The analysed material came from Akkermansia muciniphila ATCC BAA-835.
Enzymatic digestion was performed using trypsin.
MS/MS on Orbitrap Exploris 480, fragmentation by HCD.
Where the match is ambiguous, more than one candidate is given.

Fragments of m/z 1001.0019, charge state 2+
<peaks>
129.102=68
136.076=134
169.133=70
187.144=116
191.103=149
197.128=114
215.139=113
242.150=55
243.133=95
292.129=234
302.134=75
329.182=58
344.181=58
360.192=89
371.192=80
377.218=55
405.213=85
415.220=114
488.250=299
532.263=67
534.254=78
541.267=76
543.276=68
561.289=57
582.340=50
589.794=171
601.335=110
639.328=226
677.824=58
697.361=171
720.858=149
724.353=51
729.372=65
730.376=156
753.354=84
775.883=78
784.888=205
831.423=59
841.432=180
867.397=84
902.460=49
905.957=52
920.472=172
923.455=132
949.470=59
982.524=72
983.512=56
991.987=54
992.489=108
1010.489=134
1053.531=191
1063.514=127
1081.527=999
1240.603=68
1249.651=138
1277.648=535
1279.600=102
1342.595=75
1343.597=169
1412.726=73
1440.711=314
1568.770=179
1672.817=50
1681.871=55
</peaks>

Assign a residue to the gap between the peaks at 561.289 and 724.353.
Delta = 163.064; match: tyrosine (Y) (residue mass 163.063).

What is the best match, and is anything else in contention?
TLNPRDPESAPVYQLETA
Posterior probability: 99%

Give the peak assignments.
y_2 at 191.103 | y_5 at 561.289 | y_6 at 724.353 | y_8 at 920.472 | y_15 at 1672.817 | b_2 at 215.139 | b_3 at 329.182 | b_5 at 582.340 | b_6 at 697.361 | b_8 at 923.455 | b_9 at 1010.489 | b_10 at 1081.527 | b_10²⁺ at 541.267 | b_11²⁺ at 589.794 | b_12 at 1277.648 | b_12²⁺ at 639.328 | b_13 at 1440.711 | b_13²⁺ at 720.858 | b_14 at 1568.770 | b_14²⁺ at 784.888 | b_15²⁺ at 841.432 | b_16²⁺ at 905.957 | y_3-H2O at 302.134 | y_4-H2O at 415.220 | y_5-H2O at 543.276 | y_8-H2O at 902.460 | b_2-H2O at 197.128 | b_10-H2O at 1063.514 | b_10-H2O²⁺ at 532.263 | b_14-H2O²⁺ at 775.883 | a_2 at 187.144 | a_10 at 1053.531 | a_12 at 1249.651 | a_13 at 1412.726 | parent-H2O²⁺ at 991.987 | parent-NH3²⁺ at 992.489 | int. QL at 242.150 | int. LE at 243.133 | int. YQ at 292.129 | int. LET at 344.181 | int. PVY at 360.192 | int. QLE at 371.192 | int. YQL at 405.213 | int. PVYQ at 488.250 | int. YQLE at 534.254 | int. PVYQL at 601.335 | int. PVYQLE at 730.376 | Y immonium at 136.076

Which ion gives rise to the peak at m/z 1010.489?
The signal at m/z 1010.489 corresponds to b_9, namely the first 9 residues (TLNPRDPES), charge 1+.

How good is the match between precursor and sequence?
m/z calculated: 1000.9998. Resulting error: +2.1 ppm.

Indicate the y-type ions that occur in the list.
y2, y5, y6, y8 and y15.